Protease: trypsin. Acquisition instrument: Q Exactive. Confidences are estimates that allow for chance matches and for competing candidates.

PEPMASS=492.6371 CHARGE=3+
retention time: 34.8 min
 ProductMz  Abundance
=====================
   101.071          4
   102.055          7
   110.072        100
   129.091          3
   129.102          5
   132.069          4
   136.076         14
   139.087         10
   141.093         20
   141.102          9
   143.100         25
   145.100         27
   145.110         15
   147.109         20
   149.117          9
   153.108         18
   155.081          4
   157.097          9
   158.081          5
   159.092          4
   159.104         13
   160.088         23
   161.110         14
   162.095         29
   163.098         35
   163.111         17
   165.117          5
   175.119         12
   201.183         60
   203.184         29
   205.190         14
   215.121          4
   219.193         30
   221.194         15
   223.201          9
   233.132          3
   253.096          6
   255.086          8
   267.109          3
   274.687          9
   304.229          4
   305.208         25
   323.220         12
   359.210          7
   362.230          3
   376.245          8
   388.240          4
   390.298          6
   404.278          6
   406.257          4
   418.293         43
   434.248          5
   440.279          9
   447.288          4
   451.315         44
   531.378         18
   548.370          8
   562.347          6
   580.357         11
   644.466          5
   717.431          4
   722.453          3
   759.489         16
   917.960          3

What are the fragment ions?
y1 = 451.32; y2 = 580.36; y3 2+ = 359.21; b1 = 418.29; b2 = 531.38; b3 = 644.47; b4 = 759.49; y2-H2O = 562.35; a1 = 390.30; imm. E = 102.06; imm. H = 110.07; cleaved tag = 305.21

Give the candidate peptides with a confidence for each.
  (itraq8)-ILLDHEK(itraq8)	secure